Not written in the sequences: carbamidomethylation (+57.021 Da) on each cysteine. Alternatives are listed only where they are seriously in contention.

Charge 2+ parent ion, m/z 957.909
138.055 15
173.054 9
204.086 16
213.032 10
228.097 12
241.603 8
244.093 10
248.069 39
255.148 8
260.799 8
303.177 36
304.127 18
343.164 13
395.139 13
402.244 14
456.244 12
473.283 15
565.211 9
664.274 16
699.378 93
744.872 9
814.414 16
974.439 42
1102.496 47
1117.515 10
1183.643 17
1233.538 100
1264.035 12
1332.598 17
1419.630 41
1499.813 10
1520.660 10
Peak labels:
m/z 303.177: y2
m/z 402.244: y3
m/z 473.283: y4
m/z 699.378: y6
m/z 814.414: y7
m/z 974.439: y8
m/z 1102.496: y9
m/z 1233.538: y10
m/z 1332.598: y11
m/z 1419.630: y12
m/z 1520.660: y13
m/z 248.069: b2
m/z 395.139: b3
m/z 565.211: b5-H2O
m/z 664.274: b6-H2O
Ranked matches: {"SCFTSVMQCDPEAVQR": "99%"}
Chemical formula: C77H123N23O28S3
Calculated monoisotopic mass: 1913.8070 Da
Protein: mannose-6-phosphate isomerase (TRIADDRAFT_30639, B3S7P3)
Position in protein: 213-228
Order not shown by the fragments: S1-C2, P11-E12, Q15-R16

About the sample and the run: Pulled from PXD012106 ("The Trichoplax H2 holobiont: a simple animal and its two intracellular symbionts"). The sample originates from Trichoplax sp. H2. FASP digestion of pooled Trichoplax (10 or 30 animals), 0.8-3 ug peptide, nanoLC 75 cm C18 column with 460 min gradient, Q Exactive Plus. Recorded for this sample: material: whole animals. The enzyme used for digestion was trypsin. Fragment ions were generated by HCD.